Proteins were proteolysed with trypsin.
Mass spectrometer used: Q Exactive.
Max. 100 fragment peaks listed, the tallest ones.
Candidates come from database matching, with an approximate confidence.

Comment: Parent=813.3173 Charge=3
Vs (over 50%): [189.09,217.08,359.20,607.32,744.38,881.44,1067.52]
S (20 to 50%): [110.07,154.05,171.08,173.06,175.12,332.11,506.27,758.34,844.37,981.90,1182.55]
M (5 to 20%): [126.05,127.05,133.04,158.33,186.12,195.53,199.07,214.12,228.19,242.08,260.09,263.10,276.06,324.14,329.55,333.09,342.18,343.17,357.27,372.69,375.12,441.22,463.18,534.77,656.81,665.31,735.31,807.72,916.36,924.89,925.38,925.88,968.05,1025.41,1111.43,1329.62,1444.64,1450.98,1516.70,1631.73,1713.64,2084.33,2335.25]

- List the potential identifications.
  1. SEDGSDC[+57.0215]GDADFDWHHTFPSR (prob. 99%)

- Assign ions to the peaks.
  imm. H = 110.07, imm. C(cam) = 133.04, internal DG = 173.06, y1 = 175.12, a2 = 189.09, b2-H2O = 199.07, b2 = 217.08, internal DGS-H2O = 242.08, internal DGS = 260.09, internal DF = 263.10, internal DC[+57.0215] = 276.06, internal WH = 324.14, b3 = 332.11, internal DC[+57.0215]G = 333.09, y3-NH3 = 342.18, y3 = 359.20, y6²⁺ = 372.69, internal DGSD = 375.12, y7²⁺ = 441.22, y4 = 506.27, y5 = 607.32, y10²⁺ = 665.31, y6 = 744.38, y12²⁺ = 758.34, y14²⁺ = 844.37, y7 = 881.44, y16²⁺ = 981.90, y17²⁺ = 1025.41, y8 = 1067.52, y19²⁺ = 1111.43, y9 = 1182.55, y10 = 1329.62, y11 = 1444.64

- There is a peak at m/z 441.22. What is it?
  mz=441.22; ion=y7²⁺; description=the last 7 residues (HHTFPSR), charge 2+

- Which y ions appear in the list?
  y1, y3, y4, y5, y6, y7, y8, y9, y10, y11, y12, y14, y16, y17 and y19.

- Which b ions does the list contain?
  b2 and b3.

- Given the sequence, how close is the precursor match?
  Calculated m/z: 813.3173; error: 0.0 ppm.